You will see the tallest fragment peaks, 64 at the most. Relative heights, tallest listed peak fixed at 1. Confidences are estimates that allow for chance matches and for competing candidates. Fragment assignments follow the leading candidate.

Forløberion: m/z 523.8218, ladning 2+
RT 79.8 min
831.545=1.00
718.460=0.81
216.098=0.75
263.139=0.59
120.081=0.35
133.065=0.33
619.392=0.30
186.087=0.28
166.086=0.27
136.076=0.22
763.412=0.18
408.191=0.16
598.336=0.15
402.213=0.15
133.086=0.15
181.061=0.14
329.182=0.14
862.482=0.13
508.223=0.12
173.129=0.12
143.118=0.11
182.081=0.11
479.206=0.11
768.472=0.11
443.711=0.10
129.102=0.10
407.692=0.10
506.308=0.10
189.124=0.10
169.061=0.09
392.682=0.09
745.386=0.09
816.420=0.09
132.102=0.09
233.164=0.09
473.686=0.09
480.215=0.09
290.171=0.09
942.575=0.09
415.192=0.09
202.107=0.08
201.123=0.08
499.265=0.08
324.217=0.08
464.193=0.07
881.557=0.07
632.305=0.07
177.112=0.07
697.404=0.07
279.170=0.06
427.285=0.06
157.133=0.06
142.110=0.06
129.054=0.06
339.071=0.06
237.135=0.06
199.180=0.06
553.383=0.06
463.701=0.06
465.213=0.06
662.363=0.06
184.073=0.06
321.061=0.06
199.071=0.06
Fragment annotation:
166.086 y1
279.170 y2
506.308 y4
619.392 y5
718.460 y6
831.545 y7
216.098 b2
329.182 b3
768.472 b7
881.557 b8
942.575 y8-NH3
199.071 b2-NH3
120.081 immonium F
ID: SQIVLRALF [very strong, 99%]
Formula: C49H83N13O12; Monoisotopic mass: 1045.6284 Da; Explained intensity: 42%; From protein: Sodium/nucleoside cotransporter 1 (SLC28A1, O00337); Species: Homo sapiens; Measured neutral mass: 1045.629 Da; Residues whose order the peaks leave open: S1-Q2, R6-A7
Probably mixed in: GQVTFLHVF [z=2] - b2 186.087, y3 402.213, y5 662.363, y6 763.412, y7 862.482

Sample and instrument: The analysed material came from Homo sapiens. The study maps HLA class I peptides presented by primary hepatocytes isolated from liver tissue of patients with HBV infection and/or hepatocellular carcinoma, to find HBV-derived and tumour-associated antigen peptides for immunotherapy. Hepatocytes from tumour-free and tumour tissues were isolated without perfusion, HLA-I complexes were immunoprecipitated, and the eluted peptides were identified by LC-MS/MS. Sample conditions: extract: HLA-I bound peptides (immunoprecipitation). These peptides were analyzed without prior protease digestion. Instrument: Orbitrap Fusion Lumos (fragmentation by HCD).